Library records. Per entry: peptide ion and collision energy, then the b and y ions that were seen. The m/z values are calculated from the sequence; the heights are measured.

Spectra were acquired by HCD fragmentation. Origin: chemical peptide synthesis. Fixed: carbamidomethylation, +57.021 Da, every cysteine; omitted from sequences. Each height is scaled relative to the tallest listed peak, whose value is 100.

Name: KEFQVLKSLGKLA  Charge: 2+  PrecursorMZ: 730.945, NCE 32
203.1390 23 y2
258.1448 18 b2
331.2340 10 y3
388.2554 14 y4
405.2133 14 b3
588.3715 18 y6
602.3766 8 y11++
629.8795 85 b11++
632.3402 21 b5
686.4216 100 b12++
716.4665 21 y7
745.4243 21 b6
829.5505 27 y8
873.5193 15 b7
928.6190 19 y9
1056.6776 10 y10
1073.6354 11 b9
1130.6569 22 b10
1203.7460 21 y11

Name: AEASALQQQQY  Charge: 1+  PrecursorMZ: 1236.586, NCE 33
182.0812 17 y1
201.0870 36 b2
272.1241 46 b3
310.1397 42 y2
359.1561 36 b4
430.1932 93 b5
438.1983 27 y3
543.2773 100 b6
566.2569 20 y4
671.3359 66 b7
694.3155 16 y5
799.3945 55 b8
807.3995 9 y6
878.4366 2 y7
927.4531 30 b9
965.4687 3 y8
1055.5116 8 b10

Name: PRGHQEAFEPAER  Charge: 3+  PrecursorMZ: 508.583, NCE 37
175.1190 22 y1
224.6244 8 b4++
236.6293 11 y4++
254.1611 5 b2
288.6537 41 b5++
304.1616 4 y2
311.1826 3 b3
353.1750 54 b6++
375.1987 12 y3
388.6935 36 b7++
448.2415 65 b4
462.2278 4 b8++
472.2514 100 y4
526.7490 2 b9++
576.3001 9 b5
601.2940 19 y5
705.3427 8 b6
748.3624 34 y6
776.3798 9 b7
819.3995 22 y7
923.4482 3 b8
948.4421 9 y8
1052.4908 2 b9

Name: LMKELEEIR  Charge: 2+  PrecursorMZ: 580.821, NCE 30
175.1190 11 y1
245.1318 12 b2
288.2030 27 y2
373.2268 3 b3
417.2456 9 y3
458.7585 100 y7++
502.2694 15 b4
524.2788 39 y8++
546.2882 21 y4
615.3535 4 b5
659.3723 49 y5
744.3961 3 b6
788.4149 93 y6
873.4387 4 b7
916.5098 80 y7
1047.5503 10 y8

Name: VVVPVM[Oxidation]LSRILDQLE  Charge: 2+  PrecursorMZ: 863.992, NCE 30
148.0604 7 y1
199.1441 100 b2
261.1445 19 y2
298.2125 15 b3
389.2031 4 y3
395.2653 2 b4
504.2300 4 y4
617.3141 2 y5
715.3896 23 y12++
764.9238 9 y13++
886.4993 3 y7
973.5313 8 y8
997.5863 1 b9
1086.6154 7 y9
1110.6704 2 b10
1223.7544 5 b11
1233.6508 8 y10
1332.7191 3 y11
1338.7814 3 b12
1429.7720 28 y12
1466.8400 2 b13
1528.8403 2 y13

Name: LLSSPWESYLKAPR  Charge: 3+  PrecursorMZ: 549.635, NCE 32
175.1190 3 y1
227.1754 19 b2
272.1717 8 y2
314.2074 2 b3
343.2088 14 y3
417.7452 2 y7++
471.3038 11 y4
482.2665 2 y8++
575.3062 13 y9++
584.3879 10 y5
623.8326 100 y10++
667.3486 16 y11++
710.8646 40 y12++
747.4512 9 y6
767.4066 7 y13++
834.4832 24 y7
963.5258 26 y8
1149.6051 13 y9
1246.6578 6 y10

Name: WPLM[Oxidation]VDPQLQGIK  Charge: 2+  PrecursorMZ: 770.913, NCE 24
147.1128 14 y1
317.2183 14 y3
397.2234 14 b3
629.3472 14 y11++
677.8736 100 y12++
758.3542 71 b6
783.4723 100 y7
898.4993 29 y8
997.5677 29 y9
1144.6030 29 y10
1257.6871 29 y11

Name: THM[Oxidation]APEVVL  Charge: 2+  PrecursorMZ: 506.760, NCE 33
132.1019 34 y1
231.1703 33 y2
239.1139 13 b2
277.6232 6 b5++
342.1445 12 b6++
386.1493 25 b3
391.6787 8 b7++
457.1864 55 b4
683.2817 79 b6
782.3502 100 b7
881.4186 12 b8

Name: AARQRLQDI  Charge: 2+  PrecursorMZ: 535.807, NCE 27
132.1019 2 y1
143.0815 4 b2
247.1288 9 y2
292.1748 4 b5++
299.1826 4 b3
348.7168 4 b6++
412.7461 5 b7++
470.2596 100 b8++
772.4312 7 y6

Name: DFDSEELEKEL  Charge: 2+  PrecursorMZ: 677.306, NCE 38
132.1019 32 y1
261.1445 6 y2
263.1026 100 b2
378.1296 42 b3
389.2395 78 y3
465.1616 10 b4
518.2820 19 y4
594.2042 5 b5
631.3661 8 y5
723.2468 8 b6
760.4087 6 y6
836.3309 2 b7
889.4513 3 y7
976.4833 3 y8
1091.5103 6 y9
1222.5110 2 b10